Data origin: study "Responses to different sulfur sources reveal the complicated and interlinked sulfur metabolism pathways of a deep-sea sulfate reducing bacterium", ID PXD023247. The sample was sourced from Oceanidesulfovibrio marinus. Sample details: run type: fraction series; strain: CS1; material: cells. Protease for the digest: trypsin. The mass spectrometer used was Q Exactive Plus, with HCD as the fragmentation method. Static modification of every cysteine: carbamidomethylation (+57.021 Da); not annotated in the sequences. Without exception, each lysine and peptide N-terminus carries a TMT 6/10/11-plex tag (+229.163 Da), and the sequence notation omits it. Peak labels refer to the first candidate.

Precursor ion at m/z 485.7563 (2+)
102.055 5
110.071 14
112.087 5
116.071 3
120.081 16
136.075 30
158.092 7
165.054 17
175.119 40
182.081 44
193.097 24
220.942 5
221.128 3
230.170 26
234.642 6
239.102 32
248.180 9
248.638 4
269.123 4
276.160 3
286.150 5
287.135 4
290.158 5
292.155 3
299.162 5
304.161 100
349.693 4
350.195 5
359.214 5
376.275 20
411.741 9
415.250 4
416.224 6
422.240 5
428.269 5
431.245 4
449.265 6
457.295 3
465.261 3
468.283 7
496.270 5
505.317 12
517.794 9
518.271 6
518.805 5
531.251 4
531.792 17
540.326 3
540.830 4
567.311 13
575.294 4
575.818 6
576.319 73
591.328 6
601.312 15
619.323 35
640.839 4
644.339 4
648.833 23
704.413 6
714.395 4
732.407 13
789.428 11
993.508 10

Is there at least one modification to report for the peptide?
Modifications to report: none.

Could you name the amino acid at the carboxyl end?
Tyrosine (Y).

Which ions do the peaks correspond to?
| m/z | ion |
|---|---|
| 182.081 | y1 |
| 239.102 | y2 |
| 431.245 | b2 |
| 518.271 | b3 |
| 619.323 | b4 |
| 732.407 | b5 |
| 789.428 | b6 |
| 601.312 | b4-H2O |
| 714.395 | b5-H2O |
| 591.328 | a4 |
| 704.413 | a5 |
| 136.075 | immonium Y |
| 230.170 | tag ion |

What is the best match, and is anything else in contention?
NSSTLGY
Estimated probability: 95%